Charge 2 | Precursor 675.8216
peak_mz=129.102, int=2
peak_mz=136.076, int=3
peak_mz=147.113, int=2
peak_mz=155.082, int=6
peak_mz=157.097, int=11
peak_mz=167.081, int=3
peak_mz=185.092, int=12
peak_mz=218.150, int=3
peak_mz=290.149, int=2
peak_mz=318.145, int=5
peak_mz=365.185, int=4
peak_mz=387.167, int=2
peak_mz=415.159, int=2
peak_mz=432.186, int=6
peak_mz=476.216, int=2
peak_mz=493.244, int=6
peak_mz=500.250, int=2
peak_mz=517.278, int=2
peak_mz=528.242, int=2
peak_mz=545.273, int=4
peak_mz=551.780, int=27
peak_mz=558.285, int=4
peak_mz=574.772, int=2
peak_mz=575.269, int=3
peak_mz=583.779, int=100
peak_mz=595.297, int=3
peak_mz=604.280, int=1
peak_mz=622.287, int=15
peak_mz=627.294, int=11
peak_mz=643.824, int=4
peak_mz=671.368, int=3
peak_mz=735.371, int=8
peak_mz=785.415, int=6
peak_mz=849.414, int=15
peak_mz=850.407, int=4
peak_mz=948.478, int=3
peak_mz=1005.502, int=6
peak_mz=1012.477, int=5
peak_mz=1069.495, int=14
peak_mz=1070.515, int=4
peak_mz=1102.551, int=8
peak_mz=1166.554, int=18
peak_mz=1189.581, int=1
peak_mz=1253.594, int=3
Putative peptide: PSPGYNIEQM(ox)AK (99%)
Molecular formula: C58H91N15O20S | Share of listed intensity explained: 95% | Protein match: tRNA N6-adenosine threonylcarbamoyltransferase (OSGEP, Q9NPF4) | Position in protein: 174-185 | Precursor neutral mass: 1349.629 Da | Residues whose order the peaks leave open: none
Explained peaks: 129.102 [y1-H2O], 136.076 [imm Y], 147.113 [y1], 155.082 [internal-PG], 157.097 [a2], 167.081 [b2-H2O], 185.092 [b2], 218.150 [y2], 318.145 [internal-PGY], 365.185 [y3], 432.186 [internal-PGYN], 476.216 [y4-NH3], 493.244 [y4], 545.273 [internal-PGYNI], 551.780 [y10-CH4SO^2], 558.285 [y5-CH4SO], 574.772 [y10-H2O^2], 575.269 [y10-NH3^2], 583.779 [y10^2], 595.297 [y11-CH4SO^2], 604.280 [y5-H2O], 622.287 [y5], 627.294 [y11^2], 643.824 [p-CH4SO^2], 671.368 [y6-CH4SO], 735.371 [y6], 785.415 [y7-CH4SO], 849.414 [y7], 948.478 [y8-CH4SO], 1005.502 [y9-CH4SO], 1012.477 [y8], 1069.495 [y9], 1102.551 [y10-CH4SO], 1166.554 [y10], 1189.581 [y11-CH4SO], 1253.594 [y11]

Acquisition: Species of origin: Homo sapiens. Spectra were acquired by HCD fragmentation.